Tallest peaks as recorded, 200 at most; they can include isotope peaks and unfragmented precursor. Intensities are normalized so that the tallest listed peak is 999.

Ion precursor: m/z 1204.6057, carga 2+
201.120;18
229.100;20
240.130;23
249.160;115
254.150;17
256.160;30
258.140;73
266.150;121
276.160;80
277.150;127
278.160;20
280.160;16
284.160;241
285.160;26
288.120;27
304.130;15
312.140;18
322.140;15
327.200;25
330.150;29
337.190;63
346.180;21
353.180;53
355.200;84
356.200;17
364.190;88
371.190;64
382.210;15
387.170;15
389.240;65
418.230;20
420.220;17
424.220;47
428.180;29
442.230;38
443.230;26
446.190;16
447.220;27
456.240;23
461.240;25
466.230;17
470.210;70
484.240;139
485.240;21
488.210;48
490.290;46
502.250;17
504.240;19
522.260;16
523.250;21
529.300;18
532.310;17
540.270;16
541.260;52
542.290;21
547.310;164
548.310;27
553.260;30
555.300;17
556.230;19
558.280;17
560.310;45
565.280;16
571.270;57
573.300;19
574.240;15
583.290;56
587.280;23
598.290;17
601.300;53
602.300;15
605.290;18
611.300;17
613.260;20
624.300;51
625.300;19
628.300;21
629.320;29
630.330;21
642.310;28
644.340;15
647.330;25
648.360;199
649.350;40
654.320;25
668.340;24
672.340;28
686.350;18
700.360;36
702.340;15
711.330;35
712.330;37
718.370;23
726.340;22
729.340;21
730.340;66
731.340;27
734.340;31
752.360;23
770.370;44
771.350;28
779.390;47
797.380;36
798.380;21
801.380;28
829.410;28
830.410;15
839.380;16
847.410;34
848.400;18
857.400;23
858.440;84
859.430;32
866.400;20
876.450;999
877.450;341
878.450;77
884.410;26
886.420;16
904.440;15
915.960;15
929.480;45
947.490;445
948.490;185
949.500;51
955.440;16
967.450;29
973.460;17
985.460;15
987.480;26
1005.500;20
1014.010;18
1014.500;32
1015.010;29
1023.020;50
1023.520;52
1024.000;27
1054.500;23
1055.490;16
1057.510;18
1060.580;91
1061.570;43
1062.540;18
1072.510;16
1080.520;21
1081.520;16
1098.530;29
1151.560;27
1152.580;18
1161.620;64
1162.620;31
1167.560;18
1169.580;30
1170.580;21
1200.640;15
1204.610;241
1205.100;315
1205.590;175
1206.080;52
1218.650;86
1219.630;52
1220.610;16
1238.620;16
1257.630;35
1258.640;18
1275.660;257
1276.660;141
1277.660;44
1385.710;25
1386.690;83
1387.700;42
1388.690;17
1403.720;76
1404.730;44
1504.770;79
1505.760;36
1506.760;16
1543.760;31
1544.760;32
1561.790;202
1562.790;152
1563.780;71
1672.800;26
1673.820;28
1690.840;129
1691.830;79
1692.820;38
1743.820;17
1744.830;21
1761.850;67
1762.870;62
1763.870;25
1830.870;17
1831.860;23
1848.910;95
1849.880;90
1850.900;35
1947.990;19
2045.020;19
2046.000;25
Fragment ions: 276.16 y2 +EK, 389.24 y3 +I, 490.29 y4 +T, 547.31 y5 +G, 648.36 y6 +T, 779.39 y7 +M, 876.45 y8 +P, 947.49 y9 +A, 1060.58 y10 +I, 1161.62 y11 +T, 1218.65 y12 +G, 1275.66 y13 +G, 1403.72 y14 +Q, 1504.77 y15 +T, 1561.79 y16 +G, 1690.84 y17 +E, 1761.85 y18 +A, 1848.91 y19 +S, 1947.99 y20 +V, 2045.02 y21 +P, 1023.02 y21^2, 277.15 b2 +YL, 364.19 b3 +S, 461.24 b4 +P, 560.31 b5 +V, 647.33 b6 +S, 718.37 b7 +A, 847.41 b8 +E, 904.44 b9 +G, 1005.50 b10 +T, 258.14 y2-H2O, 529.30 y5-H2O, 858.44 y8-H2O, 859.43 y8-NH3, 929.48 y9-H2O, 1200.64 y12-H2O, 601.30 y12-NH3^2, 1257.63 y13-H2O, 1385.71 y14-H2O, 1386.69 y14-NH3, 1543.76 y16-H2O, 1544.76 y16-NH3, 1672.80 y17-H2O, 1744.83 y18-NH3, 1830.87 y19-H2O, 1831.86 y19-NH3, 915.96 y19-H2O^2, 1014.01 y21-H2O^2, 1014.50 y21-NH3^2, 1057.51 y22-H2O^2, 346.18 b3-H2O, 542.29 b5-H2O, 629.32 b6-H2O, 700.36 b7-H2O, 829.41 b8-H2O, 886.42 b9-H2O, 987.48 b10-H2O, 1743.82 b18-NH3, 249.16 a2, 532.31 a5, 1204.61 p^2, 229.10 internal-PM, 266.15 internal-SPV-H2O, 284.16 internal-SPV, 288.12 internal-SAE, 312.14 internal-PMT-H2O, 330.15 internal-PMT, 355.20 internal-PVSA, 371.19 internal-SPVS, 387.17 internal-PMTG, 484.24 internal-PVSAE, 541.26 internal-PVSAEG, 356.20 internal-PVSA+i, 485.24 internal-PVSAE+i, 548.31 y5+i, 830.41 b8-H2O+i, 877.45 y8+i, 878.45 y8+2i, 948.49 y9+i, 949.50 y9+2i, 1015.01 y21-NH3^2+i, 1023.52 y21^2+i, 1162.62 y11+i, 1258.64 y13-H2O+i, 1276.66 y13+i, 1277.66 y13+2i, 1387.70 y14-NH3+i, 1404.73 y14+i, 1562.79 y16+i, 1563.78 y16+2i, 1691.83 y17+i, 1692.82 y17+2i
Possible peptides:
1) YLSPVSAEGTQGGTIAPMTGTIEK: 0.99
Modified residues: none
Molecular formula: C104H170N26O37S
Calculated monoisotopic mass: 2407.1941 Da
From protein: Methylcrotonoyl-CoA carboxylase subunit alpha, mitochondrial (Mccc1, Q5I0C3)
Species: Rattus norvegicus
Precursor neutral mass: 2407.197 Da

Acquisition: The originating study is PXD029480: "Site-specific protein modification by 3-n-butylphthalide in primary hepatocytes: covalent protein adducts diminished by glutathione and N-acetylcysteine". Taxon: Rattus norvegicus. Digestion protease: trypsin. Spectrometer: Q Exactive HF-X.